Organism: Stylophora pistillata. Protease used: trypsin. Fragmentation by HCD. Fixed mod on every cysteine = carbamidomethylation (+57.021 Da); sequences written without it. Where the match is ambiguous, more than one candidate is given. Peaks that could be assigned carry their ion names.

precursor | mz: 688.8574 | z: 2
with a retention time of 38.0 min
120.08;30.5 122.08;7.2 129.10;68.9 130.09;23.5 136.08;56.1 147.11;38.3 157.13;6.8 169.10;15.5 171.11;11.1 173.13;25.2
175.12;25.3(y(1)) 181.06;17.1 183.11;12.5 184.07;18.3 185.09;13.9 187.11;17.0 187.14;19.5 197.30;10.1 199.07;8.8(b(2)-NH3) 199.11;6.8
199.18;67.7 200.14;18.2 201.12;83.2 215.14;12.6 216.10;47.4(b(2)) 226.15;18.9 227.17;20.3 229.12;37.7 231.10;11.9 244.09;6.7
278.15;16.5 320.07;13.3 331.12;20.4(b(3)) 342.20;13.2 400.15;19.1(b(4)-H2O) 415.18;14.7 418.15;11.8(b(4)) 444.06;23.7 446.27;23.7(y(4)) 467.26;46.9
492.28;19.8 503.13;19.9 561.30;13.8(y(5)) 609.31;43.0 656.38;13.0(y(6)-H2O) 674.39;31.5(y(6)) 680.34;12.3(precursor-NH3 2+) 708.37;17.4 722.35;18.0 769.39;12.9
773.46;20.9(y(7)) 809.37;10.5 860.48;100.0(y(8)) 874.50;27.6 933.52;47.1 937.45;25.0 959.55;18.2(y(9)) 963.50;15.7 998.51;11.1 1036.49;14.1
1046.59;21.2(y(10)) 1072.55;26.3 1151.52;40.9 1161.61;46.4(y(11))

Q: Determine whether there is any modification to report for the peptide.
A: None to report.

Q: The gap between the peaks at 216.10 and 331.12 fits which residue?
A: Gap 115.02: aspartate (D), residue mass 115.03.

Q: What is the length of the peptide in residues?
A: Residue count: 13.

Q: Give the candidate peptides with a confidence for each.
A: SQDSVSVIDSIAR (99%)

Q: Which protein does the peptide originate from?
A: Endoplasmic reticulum aminopeptidase 1 (Erap1, A0A2B4RXM5), residues 936 to 948.

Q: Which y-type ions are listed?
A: y1, y4, y5, y6, y7, y8, y9, y10 and y11.

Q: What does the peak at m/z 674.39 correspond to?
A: m/z 674.39 is y(6): the last 6 residues (IDSIAR), charge 1+.

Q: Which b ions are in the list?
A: b2, b3 and b4.